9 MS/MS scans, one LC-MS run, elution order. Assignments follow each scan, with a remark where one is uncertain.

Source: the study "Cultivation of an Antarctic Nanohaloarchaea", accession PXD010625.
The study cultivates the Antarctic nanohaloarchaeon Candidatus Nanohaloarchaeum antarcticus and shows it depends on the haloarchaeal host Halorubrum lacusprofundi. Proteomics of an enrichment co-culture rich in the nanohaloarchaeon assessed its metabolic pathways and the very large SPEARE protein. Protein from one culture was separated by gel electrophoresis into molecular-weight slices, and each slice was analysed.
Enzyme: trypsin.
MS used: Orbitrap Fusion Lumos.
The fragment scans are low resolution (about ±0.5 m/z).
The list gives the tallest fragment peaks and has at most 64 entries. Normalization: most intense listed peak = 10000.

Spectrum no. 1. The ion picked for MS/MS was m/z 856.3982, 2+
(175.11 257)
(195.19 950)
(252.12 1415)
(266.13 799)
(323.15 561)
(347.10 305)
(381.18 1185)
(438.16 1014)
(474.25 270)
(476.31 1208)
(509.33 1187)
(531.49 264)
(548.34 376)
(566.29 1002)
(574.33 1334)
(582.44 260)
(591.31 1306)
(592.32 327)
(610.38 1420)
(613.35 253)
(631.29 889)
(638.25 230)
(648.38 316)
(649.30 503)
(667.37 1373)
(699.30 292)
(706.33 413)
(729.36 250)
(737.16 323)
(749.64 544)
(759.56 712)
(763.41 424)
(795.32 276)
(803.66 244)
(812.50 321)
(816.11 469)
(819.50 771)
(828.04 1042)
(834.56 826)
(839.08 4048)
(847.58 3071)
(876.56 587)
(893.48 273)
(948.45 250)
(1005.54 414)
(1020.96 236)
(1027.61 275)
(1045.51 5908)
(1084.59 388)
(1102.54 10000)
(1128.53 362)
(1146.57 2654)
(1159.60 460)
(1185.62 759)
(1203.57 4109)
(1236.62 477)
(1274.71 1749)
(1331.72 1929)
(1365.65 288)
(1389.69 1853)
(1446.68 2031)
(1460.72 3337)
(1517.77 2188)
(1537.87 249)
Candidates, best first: no reliable match

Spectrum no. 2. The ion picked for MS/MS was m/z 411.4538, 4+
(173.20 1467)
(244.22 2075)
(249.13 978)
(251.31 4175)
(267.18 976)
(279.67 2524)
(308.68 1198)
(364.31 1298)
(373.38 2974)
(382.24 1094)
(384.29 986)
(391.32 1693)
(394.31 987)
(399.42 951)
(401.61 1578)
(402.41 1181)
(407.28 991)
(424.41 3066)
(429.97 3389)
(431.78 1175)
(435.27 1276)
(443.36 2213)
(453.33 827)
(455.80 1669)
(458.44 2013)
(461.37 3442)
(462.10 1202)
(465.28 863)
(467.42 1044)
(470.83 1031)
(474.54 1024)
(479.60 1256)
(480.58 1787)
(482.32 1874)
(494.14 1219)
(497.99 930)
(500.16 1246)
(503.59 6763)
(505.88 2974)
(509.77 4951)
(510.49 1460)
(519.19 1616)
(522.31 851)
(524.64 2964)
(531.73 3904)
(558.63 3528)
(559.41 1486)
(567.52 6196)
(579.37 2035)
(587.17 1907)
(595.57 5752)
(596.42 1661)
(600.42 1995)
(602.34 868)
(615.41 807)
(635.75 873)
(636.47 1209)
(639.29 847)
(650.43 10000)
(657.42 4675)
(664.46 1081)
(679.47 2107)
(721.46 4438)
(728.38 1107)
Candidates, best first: none found

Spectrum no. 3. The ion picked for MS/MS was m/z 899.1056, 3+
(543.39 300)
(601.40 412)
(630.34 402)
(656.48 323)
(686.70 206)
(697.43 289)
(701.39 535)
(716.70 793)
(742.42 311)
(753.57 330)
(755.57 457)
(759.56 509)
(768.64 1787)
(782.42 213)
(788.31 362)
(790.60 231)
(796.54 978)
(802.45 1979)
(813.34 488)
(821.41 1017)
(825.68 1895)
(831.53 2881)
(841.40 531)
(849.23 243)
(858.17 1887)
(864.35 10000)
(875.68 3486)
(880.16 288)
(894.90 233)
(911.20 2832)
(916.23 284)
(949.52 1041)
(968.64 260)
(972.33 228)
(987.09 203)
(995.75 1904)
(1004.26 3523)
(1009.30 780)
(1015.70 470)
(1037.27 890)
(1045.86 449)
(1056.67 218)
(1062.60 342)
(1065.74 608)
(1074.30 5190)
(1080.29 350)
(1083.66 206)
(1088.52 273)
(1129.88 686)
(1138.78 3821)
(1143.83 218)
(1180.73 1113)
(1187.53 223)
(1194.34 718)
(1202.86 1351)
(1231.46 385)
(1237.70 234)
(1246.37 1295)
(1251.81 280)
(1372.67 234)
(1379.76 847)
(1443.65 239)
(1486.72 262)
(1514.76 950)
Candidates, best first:
* [Carbamidomethyl]-VSQEGMWAVDRPGYLFTAGNIGNR - 0.30
Explained peaks: {"630.34": "y6", "701.39": "y7", "768.64": "y14(2+)", "802.45": "y8", "825.68": "y15(2+)", "875.68": "y16(2+)", "911.20": "y17(2+)", "949.52": "y9", "1004.26": "y18(2+)", "1062.60": "y10", "1379.76": "y13"}

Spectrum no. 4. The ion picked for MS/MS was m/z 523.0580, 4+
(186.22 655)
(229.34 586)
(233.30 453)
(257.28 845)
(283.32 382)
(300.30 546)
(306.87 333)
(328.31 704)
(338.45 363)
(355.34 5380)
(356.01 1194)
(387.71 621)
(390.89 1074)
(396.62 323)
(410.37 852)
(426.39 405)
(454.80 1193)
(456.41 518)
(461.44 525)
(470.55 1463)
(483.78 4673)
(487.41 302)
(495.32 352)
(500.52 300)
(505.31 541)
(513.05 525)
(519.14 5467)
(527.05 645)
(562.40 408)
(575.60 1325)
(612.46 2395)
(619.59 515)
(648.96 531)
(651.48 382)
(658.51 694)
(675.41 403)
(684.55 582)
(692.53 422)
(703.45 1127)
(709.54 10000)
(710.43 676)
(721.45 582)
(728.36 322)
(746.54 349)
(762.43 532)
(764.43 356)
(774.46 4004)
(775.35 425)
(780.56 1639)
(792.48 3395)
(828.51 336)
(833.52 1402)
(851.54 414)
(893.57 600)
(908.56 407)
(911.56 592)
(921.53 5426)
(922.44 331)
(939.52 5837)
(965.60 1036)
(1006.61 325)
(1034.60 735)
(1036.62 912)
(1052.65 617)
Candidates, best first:
* EAARPPVAFIAGGAAPPVLKR with an M+1 precursor - 0.99
Chemical formula: C96H158N28O24 | Intensity explained: 81% | Backbone bonds with an ion: 11 of 20
Explained peaks: {"355.34": "y6(2+)", "390.89": "y7(2+)", "410.37": "b4-H2O", "454.80": "y9(2+)", "470.55": "b9(2+)", "483.78": "y10(2+)", "519.14": "y11(2+)", "562.40": "b11(2+)", "575.60": "y12(2+)", "612.46": "y5", "648.96": "y13(2+)", "684.55": "y14(2+)", "703.45": "b7-H2O", "709.54": "y6", "710.43": "y6 M+1", "721.45": "b7", "764.43": "a8", "774.46": "b8-H2O", "775.35": "b8-H2O M+1", "780.56": "y7", "792.48": "b8", "833.52": "y8-H2O", "851.54": "y8", "893.57": "b19(2+)", "908.56": "y9", "911.56": "a9", "921.53": "b9-H2O", "922.44": "b9-H2O M+1", "939.52": "b9", "965.60": "y10", "1034.60": "b10-H2O", "1036.62": "y11", "1052.65": "b10"}

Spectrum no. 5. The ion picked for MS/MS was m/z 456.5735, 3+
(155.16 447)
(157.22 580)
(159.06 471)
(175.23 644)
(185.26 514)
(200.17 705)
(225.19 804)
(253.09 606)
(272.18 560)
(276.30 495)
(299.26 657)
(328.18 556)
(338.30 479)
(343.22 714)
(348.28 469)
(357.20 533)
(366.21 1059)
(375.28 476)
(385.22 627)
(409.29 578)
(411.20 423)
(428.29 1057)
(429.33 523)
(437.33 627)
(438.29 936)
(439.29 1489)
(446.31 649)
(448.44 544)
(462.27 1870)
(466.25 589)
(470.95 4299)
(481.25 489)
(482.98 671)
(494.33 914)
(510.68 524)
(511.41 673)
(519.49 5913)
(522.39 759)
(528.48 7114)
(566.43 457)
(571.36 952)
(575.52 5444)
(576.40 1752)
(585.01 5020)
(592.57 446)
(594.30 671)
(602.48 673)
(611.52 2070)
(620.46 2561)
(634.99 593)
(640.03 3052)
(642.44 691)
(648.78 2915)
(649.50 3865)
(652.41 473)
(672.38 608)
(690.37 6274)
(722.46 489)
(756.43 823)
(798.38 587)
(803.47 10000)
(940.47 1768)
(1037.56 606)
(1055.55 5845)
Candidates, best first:
* AGALN[Deamidated]HLDIWTR - 0.99
Chemical formula: C61H94N18O18 | Intensity explained: 70% | Backbone bonds with an ion: 11 of 11
Explained peaks: {"159.06": "imm(W)", "175.23": "y1", "200.17": "b3", "276.30": "y2", "411.20": "b5-NH3", "428.29": "b5", "462.27": "y3", "470.95": "y7(2+)", "519.49": "y8-H2O(2+)", "528.48": "y8(2+)", "575.52": "y4", "576.40": "y4 M+1", "585.01": "y9(2+)", "611.52": "y10-H2O(2+)", "620.46": "y10(2+)", "640.03": "y11-H2O(2+)", "648.78": "y11(2+)", "672.38": "y5-H2O", "690.37": "y5", "803.47": "y6", "940.47": "y7", "1037.56": "y8-H2O", "1055.55": "y8"}

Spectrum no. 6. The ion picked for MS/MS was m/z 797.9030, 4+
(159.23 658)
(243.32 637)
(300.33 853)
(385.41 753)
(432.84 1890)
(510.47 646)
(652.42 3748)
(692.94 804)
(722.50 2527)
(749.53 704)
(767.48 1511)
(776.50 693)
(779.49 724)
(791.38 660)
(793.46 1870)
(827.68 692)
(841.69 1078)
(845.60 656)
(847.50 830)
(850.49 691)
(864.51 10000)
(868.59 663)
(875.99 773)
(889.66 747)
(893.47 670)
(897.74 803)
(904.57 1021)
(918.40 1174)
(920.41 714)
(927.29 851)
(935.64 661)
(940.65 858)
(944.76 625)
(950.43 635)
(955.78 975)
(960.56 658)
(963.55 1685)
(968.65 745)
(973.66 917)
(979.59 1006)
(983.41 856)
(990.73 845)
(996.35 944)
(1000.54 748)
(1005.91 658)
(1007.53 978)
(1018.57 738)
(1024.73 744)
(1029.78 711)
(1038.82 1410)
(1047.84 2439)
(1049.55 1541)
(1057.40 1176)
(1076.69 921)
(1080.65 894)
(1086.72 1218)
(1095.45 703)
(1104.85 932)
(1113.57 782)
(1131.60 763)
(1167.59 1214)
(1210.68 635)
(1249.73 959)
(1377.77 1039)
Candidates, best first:
* IEGLPVVHGAIYKFEGQ[Deamidated]ATTLVPDGPC[Carbamidomethyl]YR - 0.80
* IEGLPVVHGAIYKFEGQATTLVPDGPC[Carbamidomethyl]YR with an M+1 precursor - 0.10
Explained peaks, taking the likeliest candidate: {"243.32": "b2", "300.33": "b3", "385.41": "a4", "432.84": "y7(2+)", "510.47": "b5", "652.42": "y5", "767.48": "y6", "845.60": "b8", "864.51": "y7", "963.55": "y8", "973.66": "b10", "1057.40": "b20(2+)", "1076.69": "y9", "1086.72": "b11", "1104.85": "b21-H2O(2+)", "1113.57": "b21(2+)", "1249.73": "b12", "1377.77": "b13"}

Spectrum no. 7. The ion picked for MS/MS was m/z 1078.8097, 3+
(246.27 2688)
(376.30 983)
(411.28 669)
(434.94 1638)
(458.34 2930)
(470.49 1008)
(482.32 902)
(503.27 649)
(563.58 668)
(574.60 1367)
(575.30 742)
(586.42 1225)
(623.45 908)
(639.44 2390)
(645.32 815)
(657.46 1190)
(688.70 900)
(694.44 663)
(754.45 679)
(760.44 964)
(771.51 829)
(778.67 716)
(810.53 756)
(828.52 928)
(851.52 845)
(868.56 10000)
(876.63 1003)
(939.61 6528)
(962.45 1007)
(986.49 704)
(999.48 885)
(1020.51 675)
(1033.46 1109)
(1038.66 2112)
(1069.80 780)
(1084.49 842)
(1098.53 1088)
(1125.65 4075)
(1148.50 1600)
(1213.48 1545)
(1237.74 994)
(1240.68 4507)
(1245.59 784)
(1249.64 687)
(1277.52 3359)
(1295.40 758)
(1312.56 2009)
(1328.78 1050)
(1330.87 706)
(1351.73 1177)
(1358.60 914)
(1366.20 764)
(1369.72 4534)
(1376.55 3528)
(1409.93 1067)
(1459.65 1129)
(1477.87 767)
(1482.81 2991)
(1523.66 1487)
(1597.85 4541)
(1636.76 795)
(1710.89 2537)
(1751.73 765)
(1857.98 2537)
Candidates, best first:
* MM[Oxidation]HSAADSDADEVFLDLEDSVAPNAKPDAR with an M+1 precursor - 0.70
* M[Oxidation]MHSAADSDADEVFLDLEDSVAPNAKPDAR with an M+1 precursor - 0.20
Explained peaks, taking the likeliest candidate: {"246.27": "y2", "434.94": "y8(2+)", "458.34": "y4", "470.49": "y9(2+)", "503.27": "b4", "563.58": "y11(2+)", "586.42": "y5", "639.44": "y6-H2O or b12(2+)", "645.32": "b6", "657.46": "y6", "688.70": "b13(2+)", "754.45": "y7-NH3", "760.44": "b7", "771.51": "y7", "851.52": "y8-NH3", "868.56": "y8", "876.63": "b16(2+)", "939.61": "y9", "962.45": "b9", "1033.46": "b10", "1038.66": "y10", "1098.53": "b20(2+)", "1125.65": "y11", "1148.50": "b11", "1237.74": "y23(2+)", "1240.68": "y12", "1277.52": "b12", "1295.40": "y24(2+)", "1330.87": "y25(2+)", "1351.73": "y13-H2O", "1358.60": "b13-H2O", "1366.20": "y26(2+)", "1369.72": "y13", "1376.55": "b13", "1409.93": "y27(2+)", "1482.81": "y14", "1523.66": "b14", "1597.85": "y15", "1636.76": "b15", "1710.89": "y16", "1751.73": "b16", "1857.98": "y17"}

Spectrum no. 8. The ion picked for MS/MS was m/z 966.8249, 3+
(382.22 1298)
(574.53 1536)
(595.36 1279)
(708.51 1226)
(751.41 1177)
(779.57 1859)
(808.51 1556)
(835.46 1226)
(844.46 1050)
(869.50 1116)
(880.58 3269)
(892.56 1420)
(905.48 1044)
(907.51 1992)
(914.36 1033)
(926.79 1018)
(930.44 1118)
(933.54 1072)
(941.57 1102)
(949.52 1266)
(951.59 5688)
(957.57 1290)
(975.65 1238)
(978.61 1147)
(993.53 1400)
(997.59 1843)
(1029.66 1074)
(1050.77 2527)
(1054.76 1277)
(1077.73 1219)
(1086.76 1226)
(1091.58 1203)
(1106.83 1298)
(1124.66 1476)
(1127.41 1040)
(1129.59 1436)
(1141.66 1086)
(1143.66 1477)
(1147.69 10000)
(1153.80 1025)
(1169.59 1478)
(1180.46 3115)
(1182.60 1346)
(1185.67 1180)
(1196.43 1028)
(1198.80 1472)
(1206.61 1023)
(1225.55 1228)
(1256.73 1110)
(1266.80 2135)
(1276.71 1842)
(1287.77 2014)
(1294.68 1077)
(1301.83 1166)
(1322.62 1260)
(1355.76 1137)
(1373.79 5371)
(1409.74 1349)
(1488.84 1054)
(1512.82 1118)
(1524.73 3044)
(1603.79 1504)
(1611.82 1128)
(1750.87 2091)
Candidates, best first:
* MHLPSVGLGTMGIDDPEPVATALSLGYR with an M+1 precursor - 0.99
Chemical formula: C127H205N33O40S2 | Intensity explained: 52% | Backbone bonds with an ion: 16 of 27
Explained peaks: {"382.22": "b3", "574.53": "y11(2+)", "595.36": "y5", "708.51": "y6", "779.57": "y7", "835.46": "b8", "880.58": "y8", "892.56": "b9", "933.54": "y9-H2O", "951.59": "y9", "975.65": "b10-H2O", "993.53": "b10", "1050.77": "y10", "1086.76": "b22-H2O(2+)", "1124.66": "b11", "1147.69": "y11", "1276.71": "y12", "1294.68": "b13", "1355.76": "y13-H2O", "1373.79": "y13", "1409.74": "b14", "1488.84": "y14", "1524.73": "b15", "1603.79": "y15 or b16-H2O", "1750.87": "b17"}

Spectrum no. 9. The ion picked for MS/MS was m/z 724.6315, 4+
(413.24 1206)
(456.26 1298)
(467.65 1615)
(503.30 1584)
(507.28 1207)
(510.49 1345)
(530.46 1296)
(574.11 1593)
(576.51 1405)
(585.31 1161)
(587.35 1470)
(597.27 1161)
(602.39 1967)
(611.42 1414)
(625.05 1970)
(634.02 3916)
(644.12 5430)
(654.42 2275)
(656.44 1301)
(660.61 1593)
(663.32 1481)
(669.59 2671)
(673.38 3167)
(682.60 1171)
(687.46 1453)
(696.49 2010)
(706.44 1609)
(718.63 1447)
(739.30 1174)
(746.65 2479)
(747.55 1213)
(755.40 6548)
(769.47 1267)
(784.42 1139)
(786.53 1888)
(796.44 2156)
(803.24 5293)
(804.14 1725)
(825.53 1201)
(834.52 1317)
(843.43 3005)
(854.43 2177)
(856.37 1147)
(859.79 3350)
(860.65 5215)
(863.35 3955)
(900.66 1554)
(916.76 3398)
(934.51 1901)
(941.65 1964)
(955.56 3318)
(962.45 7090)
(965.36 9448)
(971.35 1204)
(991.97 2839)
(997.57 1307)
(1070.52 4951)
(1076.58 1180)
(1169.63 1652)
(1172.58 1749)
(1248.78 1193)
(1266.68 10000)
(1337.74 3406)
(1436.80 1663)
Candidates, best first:
* VFNAAVALGVDASEIVAPVDTVTFC[Carbamidomethyl]LSK with an M+2 precursor - 0.99
Chemical formula: C130H209N31O41S | Intensity explained: 40% | Backbone bonds with an ion: 15 of 27
Explained peaks: {"503.30": "b5", "507.28": "y4", "585.31": "b6-NH3 or y10(2+)", "602.39": "b6", "634.02": "y11(2+)", "654.42": "y5", "669.59": "y12(2+)", "673.38": "b7", "755.40": "y6", "769.47": "b8-NH3", "786.53": "b8", "825.53": "b9-H2O", "843.43": "b9", "854.43": "y7", "863.35": "b18(2+)", "955.56": "y8", "1070.52": "y9", "1169.63": "y10", "1266.68": "y11", "1337.74": "y12", "1436.80": "y13"}